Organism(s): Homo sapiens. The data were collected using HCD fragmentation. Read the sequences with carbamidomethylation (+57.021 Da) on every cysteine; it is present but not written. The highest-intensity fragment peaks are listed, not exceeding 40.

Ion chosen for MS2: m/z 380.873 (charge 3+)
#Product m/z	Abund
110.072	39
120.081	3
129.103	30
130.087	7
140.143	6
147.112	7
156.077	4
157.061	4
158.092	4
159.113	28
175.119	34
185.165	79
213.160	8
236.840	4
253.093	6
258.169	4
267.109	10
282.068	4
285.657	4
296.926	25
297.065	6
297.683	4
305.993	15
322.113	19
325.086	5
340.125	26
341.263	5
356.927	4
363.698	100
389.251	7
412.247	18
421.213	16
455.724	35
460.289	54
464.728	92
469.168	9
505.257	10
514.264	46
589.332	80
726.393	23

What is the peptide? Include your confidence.
1. LVSDHEATLR | 0.99

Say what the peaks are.
immonium H = 110.072, y1-NH3 = 158.092, y1 = 175.119, a2 = 185.165, b2 = 213.160, DH internal = 253.093, HE internal = 267.109, SDH-H2O internal = 322.113, SDH internal = 340.125, y6++ = 363.698, y3 = 389.251, y7++ = 421.213, y8-H2O++ = 455.724, y4 = 460.289, y8++ = 464.728, SDHE internal = 469.168, y9-H2O++ = 505.257, y9++ = 514.264, y5 = 589.332, y6 = 726.393